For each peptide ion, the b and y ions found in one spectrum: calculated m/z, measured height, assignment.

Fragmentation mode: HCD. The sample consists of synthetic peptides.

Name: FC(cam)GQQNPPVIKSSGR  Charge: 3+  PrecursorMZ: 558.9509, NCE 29
175.119 55 y1
267.653 27 y5^2+
308.106 370 b2
319.172 27 y3
365.128 41 b3
406.204 192 y4
422.256 123 y8^2+
470.782 862 y9^2+
493.186 27 b4
527.804 233 y10^2+
534.299 164 y5
591.833 178 y11^2+
621.245 41 b5
647.383 192 y6
655.862 41 y12^2+
684.373 999 y13^2+
735.288 82 b6
746.452 27 y7
764.388 205 y14^2+
843.505 178 y8
940.557 370 y9
1028.462 14 b9
1054.600 82 y10
1182.659 14 y11

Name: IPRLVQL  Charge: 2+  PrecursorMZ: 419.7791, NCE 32
132.102 220 y1
211.144 120 b2
240.668 50 b4^2+
260.160 30 y2
290.202 20 b5^2+
354.232 40 b6^2+
359.229 10 y3
363.237 60 y6^2+
367.245 160 b3
480.329 220 b4
579.398 390 b5
628.414 999 y5
707.456 270 b6
725.467 779 y6

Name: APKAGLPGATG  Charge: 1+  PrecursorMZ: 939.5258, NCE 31
169.097 60 b2
297.192 80 b3
368.229 80 b4
402.198 360 y5
425.251 90 b5
515.282 50 y6
538.335 999 b6
635.388 40 b7
692.409 40 b8
763.446 90 b9
771.436 60 y9
864.494 40 b10
868.489 30 y10

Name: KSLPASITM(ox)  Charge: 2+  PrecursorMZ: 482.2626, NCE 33
166.053 975 y1
216.134 61 b2
249.158 24 b5^2+
267.101 999 y2
329.218 183 b3
380.185 37 y3
467.217 24 y4
497.308 73 b5
584.340 207 b6
635.307 134 y6
697.424 158 b7
798.472 85 b8